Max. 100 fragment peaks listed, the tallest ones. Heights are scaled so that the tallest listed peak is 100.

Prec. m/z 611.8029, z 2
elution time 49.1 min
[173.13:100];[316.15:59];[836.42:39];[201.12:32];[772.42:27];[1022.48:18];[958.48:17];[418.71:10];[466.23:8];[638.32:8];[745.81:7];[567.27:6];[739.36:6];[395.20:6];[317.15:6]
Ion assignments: 395.20 is y3 | 466.23 is y4 | 567.27 is y5 | 638.32 is y6 | 739.36 is y7 | 836.42 is y8 | 418.71 is y8 2+ | 1022.48 is y10 | 201.12 is b2 | 316.15 is b3 | 772.42 is y8-CH4SO | 958.48 is y10-CH4SO | 173.13 is a2
Proposed peptide: SIDAPTATAM[Oxidation]TK
Estimated confidence: 99%
Next best: none found
Mods: oxidation on M10
Molecular formula: C50H87N13O20S
Calculated monoisotopic mass: 1221.5911 Da
Bonds covered: 8 of 11
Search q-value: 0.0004
Precursor neutral mass: 1221.591 Da
Residues the ladder does not order: S1-I2, M10-K12

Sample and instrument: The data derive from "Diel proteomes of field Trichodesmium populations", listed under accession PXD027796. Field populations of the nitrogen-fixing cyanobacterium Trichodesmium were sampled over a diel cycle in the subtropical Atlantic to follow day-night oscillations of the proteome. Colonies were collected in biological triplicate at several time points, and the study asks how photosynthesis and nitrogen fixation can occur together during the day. Sample details: organism: Trichodesmium; material: colonies of mixed morphology; setting: open ocean surface, subtropical Atlantic; extract: SDS protein extract, tryptic digest. Cleavage enzyme: trypsin. Source instrument: Q Exactive HF.